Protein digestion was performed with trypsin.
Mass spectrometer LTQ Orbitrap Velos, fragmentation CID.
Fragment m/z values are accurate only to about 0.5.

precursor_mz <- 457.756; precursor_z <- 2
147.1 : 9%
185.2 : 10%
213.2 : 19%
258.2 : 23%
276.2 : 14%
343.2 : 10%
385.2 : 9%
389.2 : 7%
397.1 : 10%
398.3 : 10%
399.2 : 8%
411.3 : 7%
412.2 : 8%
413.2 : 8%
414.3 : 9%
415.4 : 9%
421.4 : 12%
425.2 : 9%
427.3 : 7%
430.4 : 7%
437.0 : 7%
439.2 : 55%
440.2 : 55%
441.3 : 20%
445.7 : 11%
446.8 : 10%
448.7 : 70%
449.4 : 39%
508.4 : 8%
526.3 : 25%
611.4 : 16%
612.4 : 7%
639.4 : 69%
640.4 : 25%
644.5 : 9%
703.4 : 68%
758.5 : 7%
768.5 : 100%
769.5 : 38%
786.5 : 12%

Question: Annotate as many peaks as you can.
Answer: 147.1 (y1), 276.2 (y2), 389.2 (y3), 644.5 (y6), 758.5 (y7), 439.2 (b4), 526.3 (b5), 639.4 (b6), 768.5 (b7), 258.2 (y2-H2O), 421.4 (b4-H2O), 508.4 (b5-H2O), 411.3 (a4), 611.4 (a6), 448.7 (p-H2O²⁺), 640.4 (b6 13C), 769.5 (b7 13C)

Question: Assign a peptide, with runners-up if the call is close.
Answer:
1) RNPASIEK (99%)

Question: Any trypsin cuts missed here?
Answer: n = 1; after R1.

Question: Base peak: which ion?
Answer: The identity of the m/z 768.5 peak is b7: the first 7 residues (RNPASIE), charge 1+.

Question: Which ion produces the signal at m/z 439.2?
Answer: The peak at m/z 439.2 is assigned to b4, which represents the first 4 residues (RNPA), charge 1+.

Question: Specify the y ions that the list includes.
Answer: y1, y2, y3, y6 and y7.